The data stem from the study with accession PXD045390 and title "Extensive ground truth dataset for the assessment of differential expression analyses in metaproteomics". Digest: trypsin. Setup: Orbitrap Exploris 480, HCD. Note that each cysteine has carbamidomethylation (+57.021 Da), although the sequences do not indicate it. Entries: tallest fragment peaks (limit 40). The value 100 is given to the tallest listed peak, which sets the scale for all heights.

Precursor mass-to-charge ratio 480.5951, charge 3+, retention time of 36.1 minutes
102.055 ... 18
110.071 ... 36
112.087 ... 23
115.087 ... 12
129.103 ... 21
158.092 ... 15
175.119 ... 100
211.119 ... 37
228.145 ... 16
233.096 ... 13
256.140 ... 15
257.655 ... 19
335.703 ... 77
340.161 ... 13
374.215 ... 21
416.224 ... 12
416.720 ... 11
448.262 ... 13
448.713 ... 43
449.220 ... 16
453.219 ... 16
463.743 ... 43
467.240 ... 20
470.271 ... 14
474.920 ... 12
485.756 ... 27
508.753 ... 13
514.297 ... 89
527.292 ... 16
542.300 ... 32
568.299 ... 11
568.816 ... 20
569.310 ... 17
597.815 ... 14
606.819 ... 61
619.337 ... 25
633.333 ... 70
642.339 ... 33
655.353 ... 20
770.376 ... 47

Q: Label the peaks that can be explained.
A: {"imm. E": 102.055, "imm. R-NH3": 112.087, "y1-NH3": 158.092, "y1": 175.119, "b2-NH3": 211.119, "b2": 228.145, "y4^2": 257.655, "y5^2": 335.703, "b3-NH3": 340.161, "b8^2": 463.743, "b4": 470.271, "p-NH3^3": 474.920, "y8^2": 485.756, "y4": 514.297, "b5": 527.292, "y9^2": 542.300, "b10^2": 568.816, "y10-H2O^2": 597.815, "y10^2": 606.819, "b11^2": 633.333, "b6": 655.353, "b7": 770.376}

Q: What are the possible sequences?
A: {"ARELGQDRPIER": 0.99}

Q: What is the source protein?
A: Acetolactate synthase small subunit (ilvH, Q1ME95, Rhizobium johnstonii), residues 102 to 113 (shared; other genes: 4).

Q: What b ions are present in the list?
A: b2, b4, b5, b6, b7, b8, b10 and b11.